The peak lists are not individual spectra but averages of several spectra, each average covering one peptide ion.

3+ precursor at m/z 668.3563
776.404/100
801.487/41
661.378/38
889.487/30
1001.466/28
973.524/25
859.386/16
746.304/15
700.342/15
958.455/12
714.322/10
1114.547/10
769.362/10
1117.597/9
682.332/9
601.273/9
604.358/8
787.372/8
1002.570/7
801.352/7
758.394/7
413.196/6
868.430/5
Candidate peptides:
  LSSPSEVSVDLIDGGSTIVK	90%
Modifications: none
Molecular formula: C86H147N21O33
Calculated monoisotopic mass: 2002.0470 Da
Order not shown by the fragments: L1-E6, G15-K20
Labelled peaks: int(PSEV) = 413.20, b(6) = 601.27, y(6) = 604.36, y(7) = 661.38, b(7)-H2O = 682.33, b(7) = 700.34, y(8)-H2O = 758.39, b(8)-H2O = 769.36, y(8) = 776.40, b(8) = 787.37, b(9)-H2O = 868.43, y(9) = 889.49, b(10) = 1001.47, y(10) = 1002.57, b(11) = 1114.55, y(11) = 1117.60

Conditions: Sample origin: Zea mays. The technique used to fragment the peptides was CID.